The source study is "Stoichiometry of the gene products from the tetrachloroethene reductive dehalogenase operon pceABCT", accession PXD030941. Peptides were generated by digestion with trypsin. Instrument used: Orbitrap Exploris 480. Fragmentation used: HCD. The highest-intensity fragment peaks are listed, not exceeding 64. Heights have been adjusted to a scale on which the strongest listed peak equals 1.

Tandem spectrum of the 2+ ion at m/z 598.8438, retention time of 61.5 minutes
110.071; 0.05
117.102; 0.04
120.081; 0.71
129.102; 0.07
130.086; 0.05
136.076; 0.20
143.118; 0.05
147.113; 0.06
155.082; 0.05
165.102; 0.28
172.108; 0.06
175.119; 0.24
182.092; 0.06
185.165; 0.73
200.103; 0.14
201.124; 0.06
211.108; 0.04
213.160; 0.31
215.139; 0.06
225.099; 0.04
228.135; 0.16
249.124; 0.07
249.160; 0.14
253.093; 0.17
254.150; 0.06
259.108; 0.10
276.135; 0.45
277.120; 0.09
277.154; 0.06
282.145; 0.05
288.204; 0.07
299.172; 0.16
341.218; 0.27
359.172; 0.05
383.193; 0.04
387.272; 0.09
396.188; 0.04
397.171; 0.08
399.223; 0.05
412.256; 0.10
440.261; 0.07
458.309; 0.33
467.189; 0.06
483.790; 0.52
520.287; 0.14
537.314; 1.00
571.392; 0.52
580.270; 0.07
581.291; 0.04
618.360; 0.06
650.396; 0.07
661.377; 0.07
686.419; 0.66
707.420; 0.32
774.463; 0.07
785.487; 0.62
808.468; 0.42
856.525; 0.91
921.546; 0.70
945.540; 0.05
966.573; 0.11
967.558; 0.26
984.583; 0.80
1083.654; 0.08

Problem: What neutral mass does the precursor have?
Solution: A neutral mass of 1195.673 Da follows from (m/z − 1.00728) × 2.

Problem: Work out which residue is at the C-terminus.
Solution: R, that is, arginine.

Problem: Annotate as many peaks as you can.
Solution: 175.119 y1 +R | 440.261 y4 +PAP | 537.314 y5 +P | 650.396 y6 +I | 707.420 y7 +G | 808.468 y8 +T | 921.546 y9 +L | 276.135 b2 +FQ | 520.287 y5-NH3 | 259.108 b2-NH3 | 120.081 imm. F

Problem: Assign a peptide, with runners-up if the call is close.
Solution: FQLTGIPPAPR - 0.99
Probable second peptide in the scan: IVQAVDIAVIR/2 at m/z 598.87, with 213.160 b2 | 288.204 y2 | 341.218 b3 | 387.272 y3 | 412.256 b4 | 458.309 y4 | 571.392 y5 | 686.419 y6 | 785.487 y7 | 856.525 y8 | 984.583 y9 | 1083.654 y10